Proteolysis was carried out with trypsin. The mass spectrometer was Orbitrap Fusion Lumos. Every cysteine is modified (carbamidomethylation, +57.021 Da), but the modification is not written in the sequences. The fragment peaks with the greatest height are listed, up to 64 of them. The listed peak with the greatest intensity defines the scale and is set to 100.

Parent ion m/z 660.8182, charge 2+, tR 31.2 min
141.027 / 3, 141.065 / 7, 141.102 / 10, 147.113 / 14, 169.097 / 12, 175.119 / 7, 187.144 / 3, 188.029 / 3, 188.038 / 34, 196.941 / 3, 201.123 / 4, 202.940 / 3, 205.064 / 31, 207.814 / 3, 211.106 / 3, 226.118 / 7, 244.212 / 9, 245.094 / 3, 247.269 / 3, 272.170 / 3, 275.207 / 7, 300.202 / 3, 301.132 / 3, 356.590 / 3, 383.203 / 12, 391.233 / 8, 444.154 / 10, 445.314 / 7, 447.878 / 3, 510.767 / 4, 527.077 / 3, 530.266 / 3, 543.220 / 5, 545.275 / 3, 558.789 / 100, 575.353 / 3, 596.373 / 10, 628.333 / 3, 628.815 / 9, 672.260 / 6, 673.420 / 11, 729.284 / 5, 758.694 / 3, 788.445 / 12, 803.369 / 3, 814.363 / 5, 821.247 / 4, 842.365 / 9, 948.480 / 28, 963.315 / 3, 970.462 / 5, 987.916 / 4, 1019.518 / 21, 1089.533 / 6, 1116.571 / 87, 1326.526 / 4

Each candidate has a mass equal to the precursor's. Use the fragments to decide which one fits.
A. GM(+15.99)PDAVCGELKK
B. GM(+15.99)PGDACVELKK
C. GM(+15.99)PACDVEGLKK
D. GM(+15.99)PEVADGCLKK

Select C (GM(+15.99)PACDVEGLKK). Compare the matched b and y ions: 6 for A, 6 for B, 10 for C and 6 for D.

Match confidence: secure, 99%
What each peak is: [(147.113, "y1+"), (275.207, "y2+"), (445.314, "y4+"), (673.420, "y6+"), (788.445, "y7+"), (948.480, "y8+"), (1019.518, "y9+"), (1116.571, "y10+"), (558.789, "y10++"), (205.064, "b2+"), (141.065, "b2-CH4SO+"), (628.815, "prec-CH4SO++"), (141.102, "internal PA-CO"), (169.097, "internal PA"), (245.094, "internal M(+15.99)P"), (444.154, "internal PACD"), (543.220, "internal PACDV")]